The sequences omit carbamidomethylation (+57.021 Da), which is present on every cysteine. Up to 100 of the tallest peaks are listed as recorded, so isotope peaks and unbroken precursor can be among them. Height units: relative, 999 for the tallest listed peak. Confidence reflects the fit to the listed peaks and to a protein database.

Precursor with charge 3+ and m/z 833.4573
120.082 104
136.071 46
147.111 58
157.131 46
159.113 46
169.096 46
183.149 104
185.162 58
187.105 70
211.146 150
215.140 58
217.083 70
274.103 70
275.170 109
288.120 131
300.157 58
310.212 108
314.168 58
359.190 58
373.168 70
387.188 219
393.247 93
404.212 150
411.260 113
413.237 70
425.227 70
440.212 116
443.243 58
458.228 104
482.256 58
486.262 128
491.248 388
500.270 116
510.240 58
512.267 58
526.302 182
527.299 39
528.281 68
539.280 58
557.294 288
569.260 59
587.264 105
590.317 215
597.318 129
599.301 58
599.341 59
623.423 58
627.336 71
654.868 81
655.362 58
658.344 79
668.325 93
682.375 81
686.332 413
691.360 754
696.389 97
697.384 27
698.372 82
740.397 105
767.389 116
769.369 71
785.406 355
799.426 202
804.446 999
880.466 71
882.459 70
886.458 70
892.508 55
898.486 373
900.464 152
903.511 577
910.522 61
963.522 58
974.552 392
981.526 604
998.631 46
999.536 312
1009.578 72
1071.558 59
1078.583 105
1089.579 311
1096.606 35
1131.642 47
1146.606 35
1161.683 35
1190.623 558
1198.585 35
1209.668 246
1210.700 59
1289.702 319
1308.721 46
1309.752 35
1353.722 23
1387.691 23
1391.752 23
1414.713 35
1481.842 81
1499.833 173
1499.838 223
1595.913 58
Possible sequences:
* VSADLAEVLTPIVTDAVLTVSEGAK [99%]
Error: -1.1 ppm | Share of listed intensity explained: 72% | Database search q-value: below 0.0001 | Residues whose order the peaks leave open: V1-S2, A3-D4, G23-A24
Labelled peaks: y1 147.11; y3 275.17; y4 404.21; y5 491.25; y6 590.32; y7 691.36; y8 804.45; y9 903.51; y10 974.55; y11 1089.58; y12 1190.62; y13 1289.70; y15 1499.83; b2 187.11; b4 373.17; b5 486.26; b6 557.29; b7 686.33; b8 785.41; b9 898.49; b10 999.54; b11 1096.61; b12 1209.67; b13 1308.72; y4-NH3 387.19; y11-H2O 1071.56; y15-H2O 1481.84; b2-H2O 169.10; b6-H2O 539.28; b7-H2O 668.33; b8-H2O 767.39; b9-H2O 880.47; b10-H2O 981.53; b11-H2O 1078.58; b14-H2O 1391.75; a2 159.11; a7 658.34; int. PI-CO 183.15; int. PI 211.15; int. LT 215.14; int. TD 217.08; int. SAD 274.10; int. TDA 288.12; int. ADL 300.16; int. PIV 310.21; int. LAE 314.17; int. VLTP 411.26; int. LAEV 413.24

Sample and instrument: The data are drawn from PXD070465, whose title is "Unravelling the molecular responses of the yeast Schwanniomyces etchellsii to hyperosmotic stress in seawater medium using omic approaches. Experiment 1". Recorded for this sample: organism: Schwanniomyces etchellsii; strain: CECT 11406; material: yeast cells. enzyme=trypsin. The spectra were recorded on TripleTOF 6600+.